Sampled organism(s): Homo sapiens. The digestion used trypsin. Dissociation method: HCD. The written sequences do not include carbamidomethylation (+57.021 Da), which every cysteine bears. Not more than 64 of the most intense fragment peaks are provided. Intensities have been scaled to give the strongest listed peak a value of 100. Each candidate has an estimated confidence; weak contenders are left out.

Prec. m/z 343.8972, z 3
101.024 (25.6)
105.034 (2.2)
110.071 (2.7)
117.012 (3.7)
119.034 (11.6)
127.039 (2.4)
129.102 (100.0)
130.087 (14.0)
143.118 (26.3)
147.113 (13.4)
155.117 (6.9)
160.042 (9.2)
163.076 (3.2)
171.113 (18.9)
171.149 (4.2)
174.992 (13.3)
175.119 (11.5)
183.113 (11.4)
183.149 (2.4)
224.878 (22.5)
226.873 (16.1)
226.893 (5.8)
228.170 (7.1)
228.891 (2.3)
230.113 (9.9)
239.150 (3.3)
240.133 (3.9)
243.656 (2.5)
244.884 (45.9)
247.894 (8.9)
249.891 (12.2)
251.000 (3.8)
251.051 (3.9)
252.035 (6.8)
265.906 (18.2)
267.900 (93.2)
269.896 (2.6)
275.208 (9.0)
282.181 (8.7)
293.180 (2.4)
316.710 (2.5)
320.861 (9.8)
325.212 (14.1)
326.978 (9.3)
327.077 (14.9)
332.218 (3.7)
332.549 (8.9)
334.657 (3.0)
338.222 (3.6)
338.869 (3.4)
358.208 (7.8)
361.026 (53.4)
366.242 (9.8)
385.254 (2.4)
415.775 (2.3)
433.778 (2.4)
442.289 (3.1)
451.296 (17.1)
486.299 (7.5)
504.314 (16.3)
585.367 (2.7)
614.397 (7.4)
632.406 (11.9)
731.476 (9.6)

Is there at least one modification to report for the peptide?
None to report.

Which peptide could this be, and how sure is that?
1. KAVVKTQKK 99%

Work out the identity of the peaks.
y1-H2O (129.102); y1-NH3 (130.087); y1 (147.113); b2-NH3 (183.113); y4-H2O++ (243.656); y2 (275.208); b3-NH3 (282.181); y5++ (316.710); p-NH3+++ (338.222); y6++ (366.242); y3-H2O (385.254); y7++ (415.775); b8-NH3++ (433.778); b8++ (442.289); y8++ (451.296); y4-H2O (486.299); y4 (504.314); y5-H2O (614.397); y5 (632.406); y6 (731.476)

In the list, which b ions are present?
b8.

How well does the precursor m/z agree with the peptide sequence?
Expected m/z 343.8975; deviation -0.8 ppm.

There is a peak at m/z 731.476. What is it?
m/z 731.476 represents y6, namely the last 6 residues (VKTQKK), charge 1+.